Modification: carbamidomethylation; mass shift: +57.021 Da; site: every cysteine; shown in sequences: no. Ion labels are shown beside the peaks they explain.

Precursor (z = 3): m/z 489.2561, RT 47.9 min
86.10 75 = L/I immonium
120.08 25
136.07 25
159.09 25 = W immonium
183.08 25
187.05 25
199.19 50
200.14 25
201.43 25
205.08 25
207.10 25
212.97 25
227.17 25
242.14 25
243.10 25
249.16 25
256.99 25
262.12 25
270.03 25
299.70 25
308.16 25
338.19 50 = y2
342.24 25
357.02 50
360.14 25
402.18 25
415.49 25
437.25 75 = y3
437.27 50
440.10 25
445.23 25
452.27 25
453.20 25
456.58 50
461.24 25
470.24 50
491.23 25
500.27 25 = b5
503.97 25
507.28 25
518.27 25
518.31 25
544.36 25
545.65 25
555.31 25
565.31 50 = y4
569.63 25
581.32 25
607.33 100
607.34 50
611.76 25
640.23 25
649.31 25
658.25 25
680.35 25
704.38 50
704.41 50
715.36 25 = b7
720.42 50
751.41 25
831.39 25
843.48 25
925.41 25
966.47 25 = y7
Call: LLASDTNWQVYR
Conf.: probable, 90%
Lower-ranked matches: none in contention
Elemental formula: C66H100N18O20 | Calculated monoisotopic mass: 1464.7361 Da | Cleavages seen: 5 of 11 | Order taken from the database: L1-D5, T6-N7, Y11-R12

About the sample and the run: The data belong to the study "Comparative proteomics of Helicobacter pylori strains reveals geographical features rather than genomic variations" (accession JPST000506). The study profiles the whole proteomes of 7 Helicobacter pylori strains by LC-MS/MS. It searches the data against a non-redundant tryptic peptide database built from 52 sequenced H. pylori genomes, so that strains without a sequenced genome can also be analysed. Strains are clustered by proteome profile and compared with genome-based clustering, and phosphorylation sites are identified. Experimental condition: organism: Helicobacter pylori. The enzyme used for digestion was trypsin.